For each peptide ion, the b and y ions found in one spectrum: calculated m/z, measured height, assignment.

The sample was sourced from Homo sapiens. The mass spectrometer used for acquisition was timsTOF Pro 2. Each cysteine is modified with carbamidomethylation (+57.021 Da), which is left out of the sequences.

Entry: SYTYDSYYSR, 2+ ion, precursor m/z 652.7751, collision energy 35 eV
251.103 | 497 = b2
352.150 | 748 = b3
425.214 | 999 = y3
588.278 | 685 = y4
675.310 | 834 = y5
790.337 | 417 = y6
953.400 | 805 = y7
1054.448 | 445 = y8

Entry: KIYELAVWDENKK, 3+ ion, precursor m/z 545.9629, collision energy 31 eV
242.186 | 225 = b2
275.208 | 129 = y2
389.251 | 200 = y3
410.203 | 350 = y6^2
459.738 | 313 = y7^2
518.293 | 166 = y4
534.292 | 426 = b4
551.798 | 160 = y9^2
633.320 | 485 = y5
647.376 | 473 = b5
697.851 | 175 = y11^2
718.413 | 708 = b6
754.393 | 221 = y12^2
817.482 | 324 = b7
819.400 | 999 = y6
918.468 | 186 = y7
989.505 | 164 = y8
1102.589 | 118 = y9

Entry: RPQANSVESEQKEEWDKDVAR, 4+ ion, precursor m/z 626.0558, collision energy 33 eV
254.161 | 813 = b2
327.670 | 630 = b6^2
345.224 | 339 = y3
382.220 | 481 = b3
453.257 | 999 = b4
460.251 | 328 = y4
567.300 | 611 = b5
574.273 | 567 = y9^2
588.346 | 563 = y5
638.320 | 581 = y10^2
654.332 | 704 = b6
703.373 | 291 = y6
753.400 | 227 = b7
766.871 | 492 = y12^2
806.882 | 619 = b14^2
810.387 | 339 = y13^2
874.908 | 879 = y14^2
882.443 | 391 = b8
899.921 | 716 = b15^2
924.442 | 354 = y15^2
957.435 | 332 = b16^2
1018.495 | 708 = y8
1098.517 | 246 = b10
1147.538 | 339 = y9
1226.576 | 466 = b11

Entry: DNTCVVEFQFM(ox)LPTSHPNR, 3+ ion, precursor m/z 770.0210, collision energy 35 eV
230.077 | 301 = b2
262.140 | 282 = y4^2
331.125 | 333 = b3
386.215 | 420 = y3
404.707 | 225 = y7^2
491.155 | 887 = b4
523.274 | 700 = y4
534.766 | 25 = y9^2
590.224 | 456 = b5
608.301 | 201 = y10^2
610.306 | 259 = y5
689.292 | 159 = b6
711.353 | 244 = y6
745.864 | 399 = y12^2
808.406 | 496 = y7
810.385 | 889 = y13^2
818.335 | 197 = b7
859.920 | 999 = y14^2
909.454 | 587 = y15^2
921.490 | 229 = y8
989.469 | 320 = y16^2
1039.993 | 460 = y17^2
1068.526 | 238 = y9
1093.462 | 197 = b9
1215.594 | 185 = y10
1343.652 | 187 = y11

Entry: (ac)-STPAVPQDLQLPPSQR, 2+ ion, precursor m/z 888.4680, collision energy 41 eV
328.150 | 635 = b3
399.187 | 435 = b4
487.262 | 917 = y4
498.256 | 999 = b5
584.315 | 727 = y5
697.399 | 466 = y6
825.458 | 359 = y7
938.542 | 512 = y8
1278.680 | 323 = y11

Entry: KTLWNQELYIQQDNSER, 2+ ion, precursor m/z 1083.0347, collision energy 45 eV
343.234 | 926 = b3
505.237 | 743 = y4
876.381 | 507 = y7
900.457 | 717 = b7
989.465 | 591 = y8
1152.528 | 324 = y9
1522.713 | 999 = y12

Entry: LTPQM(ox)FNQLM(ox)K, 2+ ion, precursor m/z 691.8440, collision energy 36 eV
215.139 | 375 = b2
312.192 | 577 = b3
407.232 | 999 = y3
535.291 | 746 = y4
734.354 | 66 = b6
796.402 | 310 = y6
848.397 | 839 = b7
943.438 | 347 = y7
1071.496 | 127 = y8

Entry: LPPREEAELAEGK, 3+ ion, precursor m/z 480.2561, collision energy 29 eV
259.153 | 370 = y5^2
333.177 | 160 = y3
404.214 | 225 = y4
461.735 | 149 = b8^2
488.235 | 221 = y9^2
517.298 | 201 = y5
566.286 | 281 = y10^2
614.812 | 999 = y11^2
646.341 | 207 = y6
663.338 | 647 = y12^2
717.378 | 176 = y7
793.420 | 185 = b7
922.463 | 192 = b8
1131.564 | 149 = y10

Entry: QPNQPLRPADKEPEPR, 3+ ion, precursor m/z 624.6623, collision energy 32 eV
272.172 | 605 = y2
471.238 | 480 = y8^2
498.267 | 679 = y4
627.310 | 559 = y5
702.883 | 742 = y12^2
755.405 | 719 = y6
823.934 | 999 = y14^2
1038.521 | 731 = y9
1117.575 | 685 = b10

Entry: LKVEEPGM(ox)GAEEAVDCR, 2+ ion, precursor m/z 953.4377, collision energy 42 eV
335.150 | 999 = y2
549.245 | 229 = y4
599.340 | 628 = b5
620.282 | 440 = y5
878.367 | 371 = y7
900.450 | 371 = b8
1006.426 | 215 = y9
1210.483 | 305 = y11
1307.536 | 156 = y12
1436.578 | 243 = y13

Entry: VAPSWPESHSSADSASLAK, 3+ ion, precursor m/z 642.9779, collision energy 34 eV
355.198 | 462 = b4
418.266 | 517 = y4
425.219 | 431 = y9^2
576.335 | 187 = y6
580.781 | 356 = y12^2
691.362 | 299 = y7
693.828 | 999 = y14^2
719.815 | 497 = b14^2
762.399 | 238 = y8
786.868 | 522 = y15^2
830.384 | 405 = y16^2
849.431 | 253 = y9
854.404 | 230 = b8
855.392 | 146 = b17^2
878.910 | 368 = y17^2
890.910 | 304 = b18^2
936.463 | 270 = y10
1073.522 | 57 = y11

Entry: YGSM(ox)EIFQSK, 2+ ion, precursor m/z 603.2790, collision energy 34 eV
221.092 | 575 = b2
234.145 | 534 = y2
308.124 | 489 = b3
362.203 | 999 = y3
509.272 | 780 = y4
584.202 | 346 = b5
622.356 | 335 = y5
697.286 | 188 = b6
751.398 | 445 = y6
844.355 | 318 = b7
898.434 | 438 = y7
972.413 | 510 = b8
985.466 | 123 = y8
1042.487 | 517 = y9